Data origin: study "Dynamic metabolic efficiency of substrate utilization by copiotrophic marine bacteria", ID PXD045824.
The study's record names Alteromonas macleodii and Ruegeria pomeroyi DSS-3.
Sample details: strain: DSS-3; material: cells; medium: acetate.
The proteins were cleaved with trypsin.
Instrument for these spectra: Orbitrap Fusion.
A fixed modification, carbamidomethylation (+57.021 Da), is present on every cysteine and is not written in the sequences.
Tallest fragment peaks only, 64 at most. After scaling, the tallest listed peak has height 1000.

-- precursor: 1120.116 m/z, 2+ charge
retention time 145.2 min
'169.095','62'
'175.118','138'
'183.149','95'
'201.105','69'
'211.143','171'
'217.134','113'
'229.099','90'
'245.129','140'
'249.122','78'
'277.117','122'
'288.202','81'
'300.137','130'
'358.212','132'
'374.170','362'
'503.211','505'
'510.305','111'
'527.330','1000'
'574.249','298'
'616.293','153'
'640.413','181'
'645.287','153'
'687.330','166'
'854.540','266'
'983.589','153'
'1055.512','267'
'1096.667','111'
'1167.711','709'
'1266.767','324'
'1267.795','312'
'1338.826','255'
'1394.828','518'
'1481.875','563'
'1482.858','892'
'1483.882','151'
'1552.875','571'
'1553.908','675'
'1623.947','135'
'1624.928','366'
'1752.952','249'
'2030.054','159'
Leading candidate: LPFEEAASGAVALETLLPAALR
ID confidence: high
Alternatives: none in contention
Chemical formula: C102H167N25O31; Intensity explained: 69%; Cleavages seen: 16 of 21; From protein: Dihydroorotase, multifunctional complex type (SPO0284, Q5LX78); Location: 321-342; Precursor neutral mass: 2238.217 Da; Order taken from the database: L1-P2, G9-A10, T15-L16, P18-A20
Fragment assignments: 175.118 (y1), 288.202 (y2), 527.330 (y5), 640.413 (y6), 854.540 (y8), 983.589 (y9), 1096.667 (y10), 1167.711 (y11), 1266.767 (y12), 1394.828 (y14), 1481.875 (y15), 1552.875 (y16), 1623.947 (y17), 1752.952 (y18), 211.143 (b2), 358.212 (b3), 616.293 (b5), 687.330 (b6), 510.305 (y5-17), 183.149 (a2), 169.095 (PA internal), 217.134 (PF-28 internal), 245.129 (PF internal), 249.122 (FE-28 internal), 277.117 (FE internal), 374.170 (PFE internal), 503.211 (PFEE internal), 574.249 (PFEEA internal), 645.287 (PFEEAA internal)